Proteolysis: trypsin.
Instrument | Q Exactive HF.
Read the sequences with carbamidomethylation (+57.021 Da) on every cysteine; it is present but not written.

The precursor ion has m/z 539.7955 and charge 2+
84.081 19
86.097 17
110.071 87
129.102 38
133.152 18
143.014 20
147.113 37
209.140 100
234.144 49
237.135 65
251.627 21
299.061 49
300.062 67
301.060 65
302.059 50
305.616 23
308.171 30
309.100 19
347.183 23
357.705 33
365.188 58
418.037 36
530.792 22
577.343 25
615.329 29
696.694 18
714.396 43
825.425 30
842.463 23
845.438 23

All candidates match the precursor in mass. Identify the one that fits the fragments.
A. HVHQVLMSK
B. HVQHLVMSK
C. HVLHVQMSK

B = HVQHLVMSK. Matches (b and y ions) = 10 for A, 12 for B and 8 for C.

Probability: 0.99
Ions assigned:
| m/z | ion |
|---|---|
| 84.081 | imm. K-17 |
| 86.097 | imm. L/I |
| 110.071 | imm. H |
| 129.102 | y1-18 |
| 147.113 | y1 |
| 209.140 | a2 |
| 234.144 | y2 |
| 237.135 | b2 |
| 251.627 | b4^2+ |
| 308.171 | b5^2+ |
| 347.183 | b3-18 |
| 357.705 | b6^2+ |
| 365.188 | b3 |
| 530.792 | parent-18^2+ |
| 577.343 | y5 |
| 615.329 | b5 |
| 714.396 | b6 |
| 825.425 | y7-17 |
| 842.463 | y7 |
| 845.438 | b7 |